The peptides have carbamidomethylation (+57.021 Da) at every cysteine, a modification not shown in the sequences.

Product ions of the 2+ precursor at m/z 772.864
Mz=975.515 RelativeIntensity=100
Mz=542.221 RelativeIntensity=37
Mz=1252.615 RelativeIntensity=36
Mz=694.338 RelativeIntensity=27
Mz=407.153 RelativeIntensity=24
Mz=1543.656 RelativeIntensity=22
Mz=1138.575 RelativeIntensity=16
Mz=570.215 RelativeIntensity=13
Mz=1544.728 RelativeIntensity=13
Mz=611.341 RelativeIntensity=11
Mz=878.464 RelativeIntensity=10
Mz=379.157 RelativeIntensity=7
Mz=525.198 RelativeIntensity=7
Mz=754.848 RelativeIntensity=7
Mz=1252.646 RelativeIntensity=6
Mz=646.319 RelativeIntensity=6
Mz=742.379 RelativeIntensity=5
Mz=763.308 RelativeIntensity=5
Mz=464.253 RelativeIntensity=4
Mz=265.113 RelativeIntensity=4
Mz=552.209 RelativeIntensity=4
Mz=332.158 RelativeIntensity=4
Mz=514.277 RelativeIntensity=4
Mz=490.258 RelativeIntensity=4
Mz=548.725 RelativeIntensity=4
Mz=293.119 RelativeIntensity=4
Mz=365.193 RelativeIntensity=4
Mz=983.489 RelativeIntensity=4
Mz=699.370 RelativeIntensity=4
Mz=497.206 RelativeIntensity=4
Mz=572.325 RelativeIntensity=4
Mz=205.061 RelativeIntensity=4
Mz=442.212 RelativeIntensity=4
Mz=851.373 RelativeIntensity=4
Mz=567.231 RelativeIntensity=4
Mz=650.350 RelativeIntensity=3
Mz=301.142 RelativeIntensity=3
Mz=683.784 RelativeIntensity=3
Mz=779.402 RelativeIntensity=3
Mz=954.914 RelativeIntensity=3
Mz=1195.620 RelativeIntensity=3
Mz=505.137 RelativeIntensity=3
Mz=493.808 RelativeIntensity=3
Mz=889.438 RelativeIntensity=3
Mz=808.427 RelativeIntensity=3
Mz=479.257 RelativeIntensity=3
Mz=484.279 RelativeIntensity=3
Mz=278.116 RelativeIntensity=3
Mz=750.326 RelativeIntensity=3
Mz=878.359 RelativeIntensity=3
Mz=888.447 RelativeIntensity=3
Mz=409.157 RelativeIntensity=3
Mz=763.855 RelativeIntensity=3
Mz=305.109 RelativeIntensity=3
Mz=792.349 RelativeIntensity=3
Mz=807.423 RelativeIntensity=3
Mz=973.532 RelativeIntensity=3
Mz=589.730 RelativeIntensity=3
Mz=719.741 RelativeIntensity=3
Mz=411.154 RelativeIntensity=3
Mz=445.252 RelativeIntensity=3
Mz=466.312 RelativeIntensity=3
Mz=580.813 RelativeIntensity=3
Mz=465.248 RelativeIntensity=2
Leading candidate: YEGGYPALTEVMSK
Confidence: firm, 99%
Share of listed intensity explained: 64%
Species: Bos taurus
Observed mass: 1543.713 Da
Peak annotations:
m/z 265.113: a2
m/z 332.158: YPA internal
m/z 379.157: a4
m/z 407.153: b4
m/z 464.253: y4
m/z 479.257: y9-H2O++
m/z 542.221: a5
m/z 552.209: b5-H2O
m/z 570.215: b5
m/z 611.341: PALTEV internal
m/z 694.338: y6
m/z 763.855: prec-H2O++
m/z 807.423: y7
m/z 878.464: y8
m/z 975.515: y9
m/z 1138.575: y10
m/z 1252.615: y12
m/z 1544.728: prec

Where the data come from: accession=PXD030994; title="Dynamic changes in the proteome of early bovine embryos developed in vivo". Biological source: Bos taurus. Protein cleavage by trypsin. The mass spectrometer was timsTOF Pro.